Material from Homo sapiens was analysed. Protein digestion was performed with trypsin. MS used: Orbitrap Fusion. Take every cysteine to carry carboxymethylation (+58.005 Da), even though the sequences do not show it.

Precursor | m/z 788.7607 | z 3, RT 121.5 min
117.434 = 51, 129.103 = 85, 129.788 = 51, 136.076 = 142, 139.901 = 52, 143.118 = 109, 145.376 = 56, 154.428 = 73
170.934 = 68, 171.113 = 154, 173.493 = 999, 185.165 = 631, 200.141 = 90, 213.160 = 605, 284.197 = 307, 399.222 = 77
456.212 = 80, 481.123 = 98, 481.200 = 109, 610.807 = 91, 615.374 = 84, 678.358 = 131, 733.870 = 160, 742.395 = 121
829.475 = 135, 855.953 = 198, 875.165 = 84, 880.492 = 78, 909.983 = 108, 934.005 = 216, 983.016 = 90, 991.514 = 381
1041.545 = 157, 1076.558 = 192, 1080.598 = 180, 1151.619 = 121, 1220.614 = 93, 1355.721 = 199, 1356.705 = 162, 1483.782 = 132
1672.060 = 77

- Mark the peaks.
  a2 (185.17); b2 (213.16); y18++ (991.51); b3 (284.20); y17++ (934.01); y12 (1355.72); y15++ (855.95); y20++ (1076.56); y9 (1080.60); y13-NH3++ (733.87); VA internal (171.11); y7 (829.48); y13 (1483.78); y12++ (678.36); y13++ (742.40); y10 (1151.62); VA-CO internal (143.12); y5 (615.37)

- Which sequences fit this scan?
  - IVAVDGVNIQGFANHDVVEVLR: confident, 99%

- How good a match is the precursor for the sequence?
  Using the theoretical m/z of 788.7605, one obtains an error of +0.2 ppm.